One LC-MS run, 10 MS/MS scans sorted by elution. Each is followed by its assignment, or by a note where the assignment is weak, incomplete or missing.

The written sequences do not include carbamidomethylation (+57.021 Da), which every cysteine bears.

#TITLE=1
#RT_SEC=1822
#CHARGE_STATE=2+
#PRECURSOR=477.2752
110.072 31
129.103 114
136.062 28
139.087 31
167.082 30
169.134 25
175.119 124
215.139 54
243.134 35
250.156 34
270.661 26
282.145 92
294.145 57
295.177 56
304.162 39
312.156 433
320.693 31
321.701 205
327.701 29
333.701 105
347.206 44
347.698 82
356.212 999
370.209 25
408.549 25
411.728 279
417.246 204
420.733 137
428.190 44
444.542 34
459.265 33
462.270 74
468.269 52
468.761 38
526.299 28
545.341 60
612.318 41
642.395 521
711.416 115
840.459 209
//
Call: IES(-h2o)PKLER
Certainty: 90%
Lower-ranked matches: none in contention
Species: Homo sapiens | Order not shown by the fragments: none
Assigned peaks:
mz,ion
175.119,y1
304.162,y2
417.246,y3
545.341,y4
642.395,y5
321.701,y5(2+)
711.416,y6
356.212,y6(2+)
840.459,y7
420.733,y7(2+)
243.134,b2
312.156,b3
347.206,y6-18(2+)
347.698,y6-17(2+)
411.728,y7-18(2+)
294.145,b3-18
215.139,a2
468.269,p-18(2+)
468.761,p-17(2+)
139.087,int S(-h2o)P-28
167.082,int S(-h2o)P
295.177,int S(-h2o)PK

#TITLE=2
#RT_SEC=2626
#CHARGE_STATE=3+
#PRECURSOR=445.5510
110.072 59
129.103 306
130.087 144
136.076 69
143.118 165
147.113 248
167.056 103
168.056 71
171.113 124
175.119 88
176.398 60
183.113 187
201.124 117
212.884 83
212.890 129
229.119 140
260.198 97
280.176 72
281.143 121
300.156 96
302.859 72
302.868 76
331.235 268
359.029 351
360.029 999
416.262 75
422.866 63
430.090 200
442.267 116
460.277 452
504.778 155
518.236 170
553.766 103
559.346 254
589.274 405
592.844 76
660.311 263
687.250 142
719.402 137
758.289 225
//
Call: EVTHS(ph)AAVEALK
Certainty: 55%
Lower-ranked matches: EVT(ph)HSAAVEALK - 40%
Too few site-determining ions to place the modification firmly.
Species: Homo sapiens
Assigned peaks under the best match:
mz,ion
147.113,y1
260.198,y2
331.235,y3
460.277,y4
559.346,y5
280.176,y5(2+)
553.766,y10(2+)
229.119,b2
129.103,y1-18
130.087,y1-17
442.267,y4-18
504.778,y10-98(2+)
687.250,b6-18
758.289,b7-18
201.124,a2
300.156,int AVE
110.072,immonium H

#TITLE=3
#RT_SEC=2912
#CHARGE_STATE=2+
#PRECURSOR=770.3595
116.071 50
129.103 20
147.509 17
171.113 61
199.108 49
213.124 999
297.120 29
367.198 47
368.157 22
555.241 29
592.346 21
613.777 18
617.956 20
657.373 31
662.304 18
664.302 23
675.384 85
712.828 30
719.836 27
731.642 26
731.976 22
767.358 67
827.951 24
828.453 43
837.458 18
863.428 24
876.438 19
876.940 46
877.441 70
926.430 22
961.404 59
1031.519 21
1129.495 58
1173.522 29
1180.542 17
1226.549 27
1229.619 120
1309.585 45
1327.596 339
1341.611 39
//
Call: TPPAPKT(ph)PPSSGEPP
Certainty: 95%
Lower-ranked matches: none in contention
Species: Homo sapiens | Cleavage: one end was not made by the enzyme | Order not shown by the fragments: P3-A4, P5-K6, P8-E13
Assigned peaks:
mz,ion
116.071,y1
213.124,y2
767.358,y8
1173.522,y11
1341.611,y13
719.836,y14(2+)
199.108,b2
367.198,b4
592.346,b6
1327.596,b13
664.302,b13(2+)
712.828,b14(2+)
555.241,y6-18
1226.549,y12-18
613.777,y12-18(2+)
662.304,y13-18(2+)
675.384,b7-98
1180.542,b12-18
1229.619,b13-98
1309.585,b13-18
171.113,a2

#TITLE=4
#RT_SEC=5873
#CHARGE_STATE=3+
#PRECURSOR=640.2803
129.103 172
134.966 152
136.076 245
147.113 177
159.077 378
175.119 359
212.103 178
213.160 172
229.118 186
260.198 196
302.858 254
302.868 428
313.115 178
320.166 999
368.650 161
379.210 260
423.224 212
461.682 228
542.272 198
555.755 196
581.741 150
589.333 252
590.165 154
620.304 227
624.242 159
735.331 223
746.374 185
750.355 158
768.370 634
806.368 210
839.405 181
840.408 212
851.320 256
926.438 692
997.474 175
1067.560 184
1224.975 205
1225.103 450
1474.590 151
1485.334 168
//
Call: SSSS(ph)PPIDAASAEPYGFR
Certainty: 60%
Lower-ranked matches: S(ph)SSSPPIDAASAEPYGFR - 15%; SSS(ph)SPPIDAASAEPYGFR - 10%; SS(ph)SSPPIDAASAEPYGFR - 10%
Too few site-determining ions to place the modification firmly.
Species: Homo sapiens
Assigned peaks under the best match:
mz,ion
175.119,y1
379.210,y3
542.272,y4
320.166,y5(2+)
768.370,y6
839.405,y7
926.438,y8
997.474,y9
851.320,b8
750.355,y6-18
159.077,int AS
229.118,int ID
423.224,int PPID
136.076,immonium Y

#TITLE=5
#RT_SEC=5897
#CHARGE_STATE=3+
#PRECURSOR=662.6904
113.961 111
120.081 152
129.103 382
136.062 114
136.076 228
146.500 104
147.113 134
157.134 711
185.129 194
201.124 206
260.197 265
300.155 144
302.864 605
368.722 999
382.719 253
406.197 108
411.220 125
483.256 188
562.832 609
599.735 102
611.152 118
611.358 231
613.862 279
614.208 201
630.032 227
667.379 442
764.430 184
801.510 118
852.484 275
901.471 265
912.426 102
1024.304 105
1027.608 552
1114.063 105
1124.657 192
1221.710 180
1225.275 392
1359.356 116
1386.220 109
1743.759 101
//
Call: ALGKDVT(ph)PPPETEVVLIK
Certainty: 90%
Lower-ranked matches: none in contention
Species: Homo sapiens | Cleavage: one end was not made by the enzyme | Order not shown by the fragments: A1-L2, G3-T7, P10-E11, T12-L16
Assigned peaks:
mz,ion
147.113,y1
260.197,y2
801.510,y7
1027.608,y9
1124.657,y10
562.832,y10(2+)
1221.710,y11
611.358,y11(2+)
901.471,y16(2+)
185.129,b2
129.103,y1-18
852.484,y16-98(2+)
667.379,b7-98
764.430,b8-98
382.719,b8-98(2+)
157.134,a2
630.032,p-98(3+)

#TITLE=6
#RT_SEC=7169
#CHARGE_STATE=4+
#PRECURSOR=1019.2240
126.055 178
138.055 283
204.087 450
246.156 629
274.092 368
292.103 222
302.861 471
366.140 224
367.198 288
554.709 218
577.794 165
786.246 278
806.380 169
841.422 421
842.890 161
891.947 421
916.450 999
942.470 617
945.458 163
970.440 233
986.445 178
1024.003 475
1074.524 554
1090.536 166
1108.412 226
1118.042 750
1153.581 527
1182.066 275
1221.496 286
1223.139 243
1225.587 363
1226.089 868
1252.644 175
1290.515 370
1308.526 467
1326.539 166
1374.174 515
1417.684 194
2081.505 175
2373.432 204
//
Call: EPSGN(deam)HT(ph)PPQLSPSLSQSTYTTGGSLDVPHIIM(ox)QGDAR isolated at M+1
Certainty: 80%
Lower-ranked matches: EPSGNHT(ph)PPQ(deam)LSPSLSQSTYTTGGSLDVPHIIM(ox)QGDAR isolated at M+1 - 10%
Species: Homo sapiens
Assigned peaks under the best match:
mz,ion
246.156,y2
806.380,y7
1153.581,y10
1252.644,y11
841.422,y16(2+)
891.947,y17(2+)
942.470,y18(2+)
1024.003,y19(2+)
1074.524,y20(2+)
1118.042,y21(2+)
1182.066,y22(2+)
1225.587,y23(2+)
1374.174,y26(2+)
916.450,y26(3+)
1417.684,y27(2+)
945.458,y27(3+)
1090.536,y31(3+)
1326.539,b12
786.246,b7-18
1108.412,b10-18
554.709,b10-18(2+)
1221.496,b11-18
1308.526,b12-18
1226.089,y23(2+) M+1

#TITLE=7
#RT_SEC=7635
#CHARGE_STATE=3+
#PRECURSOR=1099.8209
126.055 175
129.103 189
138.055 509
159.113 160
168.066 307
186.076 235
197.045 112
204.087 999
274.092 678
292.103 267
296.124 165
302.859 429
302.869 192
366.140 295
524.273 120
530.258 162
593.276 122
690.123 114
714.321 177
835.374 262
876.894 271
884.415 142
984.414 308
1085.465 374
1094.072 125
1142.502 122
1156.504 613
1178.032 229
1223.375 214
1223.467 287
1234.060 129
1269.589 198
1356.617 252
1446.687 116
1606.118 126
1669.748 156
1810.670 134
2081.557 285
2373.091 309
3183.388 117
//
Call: SVNSGTWIASNSELT(ph)PSESLATTDDETFEK isolated at M+1
Certainty: 85%
Lower-ranked matches: none in contention
Species: Homo sapiens | Order not shown by the fragments: S1-L14, P16-E18, T23-E26, T27-K30
Assigned peaks:
mz,ion
524.273,y4
984.414,y8
1085.465,y9
1156.504,y10
1269.589,y11
1356.617,y12
1669.748,y15
835.374,y15(2+)
1446.687,b14
129.103,y1-18
876.894,y16-98(2+)
714.321,b7-18
159.113,a2

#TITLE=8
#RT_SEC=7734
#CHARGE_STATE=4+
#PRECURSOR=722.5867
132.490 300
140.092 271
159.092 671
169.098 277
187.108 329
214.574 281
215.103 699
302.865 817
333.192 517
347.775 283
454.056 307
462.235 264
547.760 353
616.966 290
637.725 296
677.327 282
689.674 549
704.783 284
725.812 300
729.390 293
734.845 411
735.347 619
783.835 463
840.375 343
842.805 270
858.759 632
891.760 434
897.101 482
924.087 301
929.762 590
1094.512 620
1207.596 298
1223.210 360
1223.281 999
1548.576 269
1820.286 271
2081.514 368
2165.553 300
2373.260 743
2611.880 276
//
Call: VDTVNHLADELINSGHSDAAT(ph)IAEWK isolated at M+1
Certainty: 60%
Lower-ranked matches: VDTVNHLADELINSGHS(ph)DAATIAEWK isolated at M+1 - 15%; VDTVNHLADELINS(ph)GHSDAATIAEWK isolated at M+1 - 15%
Too few site-determining ions to place the modification firmly.
Species: Homo sapiens
Assigned peaks under the best match:
mz,ion
333.192,y2
462.235,y3
783.835,y14(2+)
840.375,y15(2+)
929.762,y25(3+)
215.103,b2
1094.512,b10
547.760,b10(2+)
1207.596,b11
729.390,y6-98
734.845,y14-98(2+)
187.108,a2
159.092,immonium W
735.347,y14-98(2+) M+1

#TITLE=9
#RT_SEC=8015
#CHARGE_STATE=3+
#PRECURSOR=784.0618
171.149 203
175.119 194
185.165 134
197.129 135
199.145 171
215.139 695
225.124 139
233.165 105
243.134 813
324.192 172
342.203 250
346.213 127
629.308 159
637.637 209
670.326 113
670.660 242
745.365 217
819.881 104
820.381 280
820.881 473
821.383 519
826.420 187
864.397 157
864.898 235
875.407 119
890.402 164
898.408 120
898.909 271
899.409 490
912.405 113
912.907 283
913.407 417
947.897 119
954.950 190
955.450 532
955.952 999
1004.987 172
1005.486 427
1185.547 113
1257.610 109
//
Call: VVFIAAPTIT(ph)PGLNEDESLQR
Certainty: 45%
Lower-ranked matches: VVFIAAPT(ph)ITPGLNEDESLQR - 10%
Too few site-determining ions to place the modification firmly.
Assigned peaks under the best match:
mz,ion
175.119,y1
1257.610,y11
629.308,y11(2+)
875.407,y15(2+)
199.145,b2
346.213,b3
826.420,y15-98(2+)
171.149,a2

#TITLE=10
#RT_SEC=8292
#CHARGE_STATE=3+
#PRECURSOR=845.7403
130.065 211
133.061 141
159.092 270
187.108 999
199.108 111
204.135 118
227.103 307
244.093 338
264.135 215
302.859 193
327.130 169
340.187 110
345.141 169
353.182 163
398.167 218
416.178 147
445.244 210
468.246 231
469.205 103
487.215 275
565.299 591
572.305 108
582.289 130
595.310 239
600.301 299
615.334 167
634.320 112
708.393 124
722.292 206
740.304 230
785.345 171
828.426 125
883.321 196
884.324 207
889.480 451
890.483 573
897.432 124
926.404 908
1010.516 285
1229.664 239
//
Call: DQTAALPLAAEETANLPPS(ph)PPPSPA
Certainty: 90%
Lower-ranked matches: none in contention
Species: Homo sapiens | Cleavage: one end was not made by the enzyme | Order not shown by the fragments: D1-Q2, P7-L16, P17-S19, P21-S23, P24-A25
Assigned peaks:
mz,ion
187.108,y2
468.246,y5
565.299,y6
926.404,y9
244.093,b2
345.141,b3
416.178,b4
487.215,b5
600.301,b6
353.182,y4-18
634.320,y7-98
828.426,y9-98
327.130,b3-18
398.167,b4-18
469.205,b5-18
582.289,b6-18
572.305,a6

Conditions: Source species: Homo sapiens. Cryostat sections lysed in SDS/DTT, alkylated, ethanol precipitated; lysines chemically acetylated with NAS-d3 for global/acetylome, or Fe(III)-IMAC phosphopeptide enrichment; tryptic digestion; nanoLC C18 on Q Exactive HF-X, top20 or top15 DDA. The sample: material: brain tissue, entorhinal cortex; clinical group: Alzheimer's disease (Braak stage III-IV); extract: Fe(III)-IMAC phosphopeptide enrichment. The proteins were cleaved with trypsin. Fragmentation method: HCD.